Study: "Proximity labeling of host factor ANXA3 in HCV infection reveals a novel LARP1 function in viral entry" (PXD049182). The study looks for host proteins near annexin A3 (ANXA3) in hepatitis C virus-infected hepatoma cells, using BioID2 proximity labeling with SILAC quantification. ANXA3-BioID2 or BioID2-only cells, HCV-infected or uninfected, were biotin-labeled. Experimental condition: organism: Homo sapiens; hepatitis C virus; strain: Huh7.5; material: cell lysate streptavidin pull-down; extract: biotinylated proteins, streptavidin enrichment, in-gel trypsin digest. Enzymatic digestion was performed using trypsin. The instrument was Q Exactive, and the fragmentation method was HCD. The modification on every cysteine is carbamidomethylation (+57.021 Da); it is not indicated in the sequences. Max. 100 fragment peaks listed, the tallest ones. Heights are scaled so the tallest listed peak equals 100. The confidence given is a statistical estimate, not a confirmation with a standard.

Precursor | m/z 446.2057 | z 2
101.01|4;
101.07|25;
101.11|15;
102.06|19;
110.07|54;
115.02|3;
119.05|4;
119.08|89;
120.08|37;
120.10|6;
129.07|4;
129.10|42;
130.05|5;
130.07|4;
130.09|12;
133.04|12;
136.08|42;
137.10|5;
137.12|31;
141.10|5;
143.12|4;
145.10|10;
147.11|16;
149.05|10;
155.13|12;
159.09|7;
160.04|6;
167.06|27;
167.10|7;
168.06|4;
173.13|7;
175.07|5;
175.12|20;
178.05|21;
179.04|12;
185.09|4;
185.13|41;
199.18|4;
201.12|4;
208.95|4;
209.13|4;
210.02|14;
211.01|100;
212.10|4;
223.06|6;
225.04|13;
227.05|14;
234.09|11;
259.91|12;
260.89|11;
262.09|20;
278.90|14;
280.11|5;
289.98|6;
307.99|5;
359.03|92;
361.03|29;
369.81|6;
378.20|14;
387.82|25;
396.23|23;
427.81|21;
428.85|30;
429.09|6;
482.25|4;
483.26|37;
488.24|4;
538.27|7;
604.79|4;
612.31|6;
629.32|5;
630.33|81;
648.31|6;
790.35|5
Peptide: TCFSPNR(+10)
Estimated confidence: very high, 99%
Other possibilities: none found
Modified residues: a heavy SILAC label on R7; Elemental formula: C30[13C]6H56N8[15N]4O12S; Precursor error: +2.7 ppm; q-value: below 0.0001; Source protein: Eukaryotic translation initiation factor 3 subunit F (EIF3F, O00303); Protein positions: 255-261; Precursor neutral mass: 890.397 Da
Peak assignments: 630.33 [y5], 185.13 [y1], 483.26 [y4], 120.08 [imm. F], 396.23 [y3], 262.09 [b2], 133.04 [imm. C(cam)], 234.09 [a2], 612.31 [y5-H2O], 790.35 [y6]